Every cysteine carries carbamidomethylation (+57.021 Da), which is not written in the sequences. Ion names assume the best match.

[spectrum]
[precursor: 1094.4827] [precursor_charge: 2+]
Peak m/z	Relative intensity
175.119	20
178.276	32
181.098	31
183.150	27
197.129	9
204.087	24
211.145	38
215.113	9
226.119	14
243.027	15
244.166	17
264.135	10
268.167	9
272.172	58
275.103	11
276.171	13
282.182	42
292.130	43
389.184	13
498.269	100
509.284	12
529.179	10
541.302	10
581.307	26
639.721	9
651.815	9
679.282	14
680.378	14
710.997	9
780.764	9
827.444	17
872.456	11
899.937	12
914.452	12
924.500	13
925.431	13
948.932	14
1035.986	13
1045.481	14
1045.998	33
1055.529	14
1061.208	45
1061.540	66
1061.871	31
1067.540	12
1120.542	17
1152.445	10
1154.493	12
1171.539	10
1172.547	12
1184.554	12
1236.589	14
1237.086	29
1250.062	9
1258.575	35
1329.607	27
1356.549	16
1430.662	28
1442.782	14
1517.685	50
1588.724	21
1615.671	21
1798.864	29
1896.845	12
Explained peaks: y1 +R 175.119; y2 +P 272.172; y4 +PE 498.269; y5 +T(+79.97) 679.282; y7 +FV 925.431; y9 +ND 1154.493; y11 +SD 1356.549; y14 +STA 1615.671; y17 +PLA 1896.845; y17 2+ 948.932; b2 +YQ 292.130; b3 +P 389.184; y5-H3PO4 581.307; y6-H3PO4 680.378; y7-H3PO4 827.444; y10-H3PO4 1171.539; y11-H3PO4 1258.575; y12-H3PO4 1329.607; y13-H3PO4 1430.662; y14-H3PO4 1517.685; y15-H3PO4 1588.724; y17-H3PO4 1798.864; y17-H3PO4 2+ 899.937; b2-NH3 275.103; a2 264.135; int(PL-CO) 183.150; int(PL) 211.145; int(QP) 226.119; int(PLA) 282.182; int(PLASTA) 541.302; y10-H3PO4 iso1 1172.547
Peptide call: YQPLASTASDNDFVT(+79.97)PEPR
Estimated confidence: 0.99
Formula: C92H139N24O36P
Monoisotopic mass: 2186.9521 Da
Precursor error: -0.6 ppm
Bonds covered: 10 of 18
Precursor neutral mass: 2186.951 Da
Stretches of unproven order: Y1-Q2, L4-A5, S6-A8, S9-D10, N11-D12, F13-V14, P16-E17

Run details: Organisms in this study: Saccharomyces cerevisiae and Homo sapiens. Sample details: extract: phosphopeptides (Fe(III)-IMAC enrichment). Instrument: Orbitrap Fusion Lumos.